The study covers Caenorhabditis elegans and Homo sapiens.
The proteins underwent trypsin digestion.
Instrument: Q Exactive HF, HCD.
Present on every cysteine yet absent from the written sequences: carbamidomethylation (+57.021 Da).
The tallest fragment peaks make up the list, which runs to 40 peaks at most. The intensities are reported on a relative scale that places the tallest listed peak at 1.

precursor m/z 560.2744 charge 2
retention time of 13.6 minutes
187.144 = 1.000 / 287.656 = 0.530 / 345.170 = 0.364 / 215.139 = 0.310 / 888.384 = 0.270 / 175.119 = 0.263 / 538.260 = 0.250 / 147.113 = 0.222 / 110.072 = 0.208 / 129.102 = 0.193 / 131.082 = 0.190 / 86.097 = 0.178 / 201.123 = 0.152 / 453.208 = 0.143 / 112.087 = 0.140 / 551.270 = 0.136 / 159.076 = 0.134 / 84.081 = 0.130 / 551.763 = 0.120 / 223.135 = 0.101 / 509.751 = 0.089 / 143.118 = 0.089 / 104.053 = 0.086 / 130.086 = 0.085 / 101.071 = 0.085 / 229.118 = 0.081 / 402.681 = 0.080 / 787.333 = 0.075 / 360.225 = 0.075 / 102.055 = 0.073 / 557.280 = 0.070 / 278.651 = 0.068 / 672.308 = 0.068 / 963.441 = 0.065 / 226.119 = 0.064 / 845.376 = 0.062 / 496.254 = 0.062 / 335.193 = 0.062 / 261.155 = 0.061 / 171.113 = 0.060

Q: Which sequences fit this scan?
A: TLTDDERNR (prob. 99%)

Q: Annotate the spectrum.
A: a2 at 187.144, y4²⁺ at 287.656, y5²⁺ at 345.170, b2 at 215.139, y7-NH3 at 888.384, y1 at 175.119, immonium L/I at 86.097, y7²⁺ at 453.208, immonium R-NH3 at 112.087, parent-H2O²⁺ at 551.270, parent-NH3²⁺ at 551.763, y8²⁺ at 509.751, y6²⁺ at 402.681, y6-NH3 at 787.333, immonium E at 102.055, y4-NH3 at 557.280, y4-H2O²⁺ at 278.651, y5-NH3 at 672.308